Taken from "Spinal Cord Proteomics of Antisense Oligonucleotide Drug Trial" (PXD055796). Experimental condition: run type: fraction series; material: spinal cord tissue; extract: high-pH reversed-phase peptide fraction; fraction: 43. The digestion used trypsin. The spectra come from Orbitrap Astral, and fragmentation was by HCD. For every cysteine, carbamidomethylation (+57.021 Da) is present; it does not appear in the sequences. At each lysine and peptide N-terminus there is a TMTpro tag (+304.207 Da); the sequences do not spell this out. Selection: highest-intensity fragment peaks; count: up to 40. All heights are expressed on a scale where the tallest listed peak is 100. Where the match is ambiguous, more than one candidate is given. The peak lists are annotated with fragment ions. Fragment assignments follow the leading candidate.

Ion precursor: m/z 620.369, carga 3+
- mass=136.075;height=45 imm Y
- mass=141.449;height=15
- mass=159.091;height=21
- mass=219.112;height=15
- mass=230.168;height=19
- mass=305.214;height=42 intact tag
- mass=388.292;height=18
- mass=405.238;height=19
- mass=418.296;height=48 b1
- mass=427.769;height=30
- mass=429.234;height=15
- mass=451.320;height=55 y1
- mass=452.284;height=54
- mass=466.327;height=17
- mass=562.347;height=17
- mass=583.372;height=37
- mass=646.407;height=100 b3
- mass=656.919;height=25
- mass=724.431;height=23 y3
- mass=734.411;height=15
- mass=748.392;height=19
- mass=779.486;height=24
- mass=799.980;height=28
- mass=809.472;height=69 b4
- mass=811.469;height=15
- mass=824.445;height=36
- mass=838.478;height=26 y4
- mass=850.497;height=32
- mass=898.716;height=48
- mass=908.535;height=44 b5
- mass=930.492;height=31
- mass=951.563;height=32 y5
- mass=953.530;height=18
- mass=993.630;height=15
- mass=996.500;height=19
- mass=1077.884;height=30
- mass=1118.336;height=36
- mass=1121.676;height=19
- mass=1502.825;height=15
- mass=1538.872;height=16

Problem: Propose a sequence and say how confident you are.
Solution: ILDYVINLCK
Certainty: 99%
Alternatives: none

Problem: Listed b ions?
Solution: b1, b3, b4 and b5.

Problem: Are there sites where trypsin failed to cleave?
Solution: Missed cleavages: none.

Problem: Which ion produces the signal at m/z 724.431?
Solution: The peak at m/z 724.431 belongs to y3, i.e. the last 3 residues (LCK), charge 1+.

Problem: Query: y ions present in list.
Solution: y1, y3, y4 and y5.